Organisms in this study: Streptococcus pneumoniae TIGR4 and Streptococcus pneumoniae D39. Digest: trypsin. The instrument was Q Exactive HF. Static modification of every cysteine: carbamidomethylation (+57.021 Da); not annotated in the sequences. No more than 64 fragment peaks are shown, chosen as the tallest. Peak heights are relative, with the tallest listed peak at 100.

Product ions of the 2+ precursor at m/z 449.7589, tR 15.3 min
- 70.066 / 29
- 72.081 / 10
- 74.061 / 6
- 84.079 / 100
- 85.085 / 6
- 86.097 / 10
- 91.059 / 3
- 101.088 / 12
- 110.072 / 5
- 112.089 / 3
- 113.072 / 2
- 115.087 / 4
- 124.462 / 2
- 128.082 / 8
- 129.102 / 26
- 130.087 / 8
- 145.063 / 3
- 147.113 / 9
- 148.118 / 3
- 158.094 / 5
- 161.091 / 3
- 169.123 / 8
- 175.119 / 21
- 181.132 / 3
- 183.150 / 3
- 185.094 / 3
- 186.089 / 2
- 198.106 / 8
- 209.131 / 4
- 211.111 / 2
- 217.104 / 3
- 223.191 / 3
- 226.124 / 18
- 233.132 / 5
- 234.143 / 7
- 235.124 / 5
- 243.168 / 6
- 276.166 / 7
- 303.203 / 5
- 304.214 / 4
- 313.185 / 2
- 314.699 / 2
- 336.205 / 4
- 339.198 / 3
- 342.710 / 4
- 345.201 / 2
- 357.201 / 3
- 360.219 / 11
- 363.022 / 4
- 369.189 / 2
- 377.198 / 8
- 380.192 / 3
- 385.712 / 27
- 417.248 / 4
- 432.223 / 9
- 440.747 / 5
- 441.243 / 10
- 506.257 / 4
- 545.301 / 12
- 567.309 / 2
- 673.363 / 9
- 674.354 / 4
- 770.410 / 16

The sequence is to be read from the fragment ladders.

Precursor m/z 449.7589, charge 2+, neutral mass 897.503 Da.

The y-ion series, read from the C-terminus, with a start of 19.018 (water plus a proton):
y1 175.119: +156.101 = R
y3 432.223: +257.104 = a gap, perhaps A + W, or E + Q
y4 545.301: +113.078 = L/I
y5 673.363: +128.062 = Q
y6 770.410: +97.047 = P
From: last y ion; to: whole peptide (MH+); difference: 128.10 = K

Reading, N- to C-terminus: KPQL{257.104}R (unresolved stretches are given as masses). Leu and Ile weigh the same, so both are written L.

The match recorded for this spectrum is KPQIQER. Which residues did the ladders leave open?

257.104: QE, 257.101 by calculation
Calculated mass 897.503 Da; observed 897.503 Da.

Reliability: 0.99
Peaks accounted for: imm(P) = 70.066, imm(K-17) = 84.079, imm(L/I) = 86.097, imm(R-17) = 112.089, y1-17 = 158.094, y1 = 175.119, b2-17 = 209.131, b3-18 = 336.205, y6-17^2 = 377.198, y6^2 = 385.712, y3 = 432.223, prec-18^2 = 440.747, prec-17^2 = 441.243, y4 = 545.301, y5 = 673.363, y6 = 770.410